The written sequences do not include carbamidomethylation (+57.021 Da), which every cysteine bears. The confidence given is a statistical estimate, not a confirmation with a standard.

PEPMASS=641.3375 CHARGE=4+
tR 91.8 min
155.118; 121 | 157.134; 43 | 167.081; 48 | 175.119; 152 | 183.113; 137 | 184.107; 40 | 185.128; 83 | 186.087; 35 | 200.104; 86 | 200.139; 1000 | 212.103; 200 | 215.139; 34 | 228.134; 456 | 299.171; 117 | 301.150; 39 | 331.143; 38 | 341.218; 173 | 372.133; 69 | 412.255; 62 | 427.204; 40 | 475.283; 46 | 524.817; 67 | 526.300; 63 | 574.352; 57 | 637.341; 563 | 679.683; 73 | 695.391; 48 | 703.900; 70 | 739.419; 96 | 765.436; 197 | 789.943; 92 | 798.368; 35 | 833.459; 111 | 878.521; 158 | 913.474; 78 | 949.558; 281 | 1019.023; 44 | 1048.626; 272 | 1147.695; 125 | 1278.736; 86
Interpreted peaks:
175.119,y1
427.204,y3
637.341,y5
765.436,y6
878.521,y7
949.558,y8
475.283,y8(2+)
1048.626,y9
524.817,y9(2+)
1147.695,y10
574.352,y10(2+)
1278.736,y11
703.900,y12(2+)
739.419,y13(2+)
789.943,y14(2+)
833.459,y15(2+)
913.474,y16(2+)
1019.023,y18(2+)
679.683,y18(3+)
228.134,b2
341.218,b3
412.255,b4
526.300,b5
695.391,y12-NH3(2+)
200.139,a2
157.134,int. IA-CO
184.107,int. NP-CO
185.128,int. IA
186.087,int. AN
200.104,int. AQ
212.103,int. NP
299.171,int. IAN
301.150,int. TAQ
331.143,int. AQM
372.133,int. PNC
Candidate peptides:
#1 NIIANPNCSTAQMVVALKPLHDR, almost certain
Chemical formula: C109H184N34O33S2
Error: +0.1 ppm
Matched intensity: 93%
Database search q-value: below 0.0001
Protein: Aspartate-semialdehyde dehydrogenase (asd, Q5LM52)
Residues: 123-145
Measured neutral mass: 2561.321 Da
Stretches of unproven order: N1-I2, P6-N7, P19-L20, H21-D22

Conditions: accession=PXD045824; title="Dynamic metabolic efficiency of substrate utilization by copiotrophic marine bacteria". Species in the dataset: Alteromonas macleodii and Ruegeria pomeroyi DSS-3. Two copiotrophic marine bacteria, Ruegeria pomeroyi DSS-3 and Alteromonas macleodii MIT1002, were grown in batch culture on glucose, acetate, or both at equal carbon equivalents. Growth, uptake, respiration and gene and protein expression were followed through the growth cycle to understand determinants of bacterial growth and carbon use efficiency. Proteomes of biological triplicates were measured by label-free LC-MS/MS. The sample: strain: DSS-3; material: cells; medium: glucose + acetate. For digestion, trypsin was used. Instrument for these spectra: Orbitrap Fusion.